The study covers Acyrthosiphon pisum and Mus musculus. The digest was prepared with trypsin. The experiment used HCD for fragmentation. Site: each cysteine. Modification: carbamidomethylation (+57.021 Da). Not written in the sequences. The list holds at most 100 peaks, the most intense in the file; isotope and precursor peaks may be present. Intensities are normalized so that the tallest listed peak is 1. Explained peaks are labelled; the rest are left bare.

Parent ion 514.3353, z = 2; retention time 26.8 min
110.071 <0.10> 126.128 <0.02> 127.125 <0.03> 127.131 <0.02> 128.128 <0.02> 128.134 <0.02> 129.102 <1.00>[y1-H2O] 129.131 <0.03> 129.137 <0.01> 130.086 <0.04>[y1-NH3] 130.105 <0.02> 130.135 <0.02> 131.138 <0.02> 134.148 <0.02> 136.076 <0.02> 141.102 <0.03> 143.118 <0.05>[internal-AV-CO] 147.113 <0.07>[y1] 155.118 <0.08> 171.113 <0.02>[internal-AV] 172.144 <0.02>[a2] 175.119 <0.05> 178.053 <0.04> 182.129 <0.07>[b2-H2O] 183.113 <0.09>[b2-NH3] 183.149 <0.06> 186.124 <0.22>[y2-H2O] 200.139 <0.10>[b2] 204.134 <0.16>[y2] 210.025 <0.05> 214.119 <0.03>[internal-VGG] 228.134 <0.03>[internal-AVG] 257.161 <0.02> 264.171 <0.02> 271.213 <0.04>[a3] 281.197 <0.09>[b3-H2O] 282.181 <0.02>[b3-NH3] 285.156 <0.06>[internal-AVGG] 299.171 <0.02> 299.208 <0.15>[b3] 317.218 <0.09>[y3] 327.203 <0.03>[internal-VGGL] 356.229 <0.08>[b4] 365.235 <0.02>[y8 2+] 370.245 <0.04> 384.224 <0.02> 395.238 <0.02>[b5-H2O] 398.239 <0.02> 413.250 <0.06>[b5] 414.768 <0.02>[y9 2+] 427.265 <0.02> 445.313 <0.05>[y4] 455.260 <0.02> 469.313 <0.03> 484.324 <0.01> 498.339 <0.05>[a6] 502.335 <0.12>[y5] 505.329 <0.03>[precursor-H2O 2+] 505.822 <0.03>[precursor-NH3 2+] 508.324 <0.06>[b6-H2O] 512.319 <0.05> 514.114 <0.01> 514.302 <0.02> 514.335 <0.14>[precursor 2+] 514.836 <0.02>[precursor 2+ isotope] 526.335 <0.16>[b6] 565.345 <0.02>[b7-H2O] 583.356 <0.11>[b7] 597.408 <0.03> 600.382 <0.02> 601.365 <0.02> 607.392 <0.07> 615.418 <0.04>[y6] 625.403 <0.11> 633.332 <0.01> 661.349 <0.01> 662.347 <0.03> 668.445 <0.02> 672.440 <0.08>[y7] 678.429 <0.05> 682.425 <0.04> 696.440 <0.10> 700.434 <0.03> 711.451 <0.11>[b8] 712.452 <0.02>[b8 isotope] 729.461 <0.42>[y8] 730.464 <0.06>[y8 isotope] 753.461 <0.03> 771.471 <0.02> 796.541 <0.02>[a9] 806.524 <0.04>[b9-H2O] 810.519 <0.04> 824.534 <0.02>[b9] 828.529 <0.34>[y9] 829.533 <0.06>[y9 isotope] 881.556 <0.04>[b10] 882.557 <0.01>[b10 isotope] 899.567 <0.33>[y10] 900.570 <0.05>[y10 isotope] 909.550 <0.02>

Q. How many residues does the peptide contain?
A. 11 residues.

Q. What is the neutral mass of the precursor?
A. Multiplying (m/z − 1.00728) by 2 gives a neutral mass of 1026.656 Da.

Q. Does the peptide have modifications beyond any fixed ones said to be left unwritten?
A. No, none.

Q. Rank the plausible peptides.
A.
1. KAVGGLGKLGK (99%)

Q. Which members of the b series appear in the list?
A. b2, b3, b4, b5, b6, b7, b8, b9 and b10.

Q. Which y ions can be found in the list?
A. y1, y2, y3, y4, y5, y6, y7, y8, y9 and y10.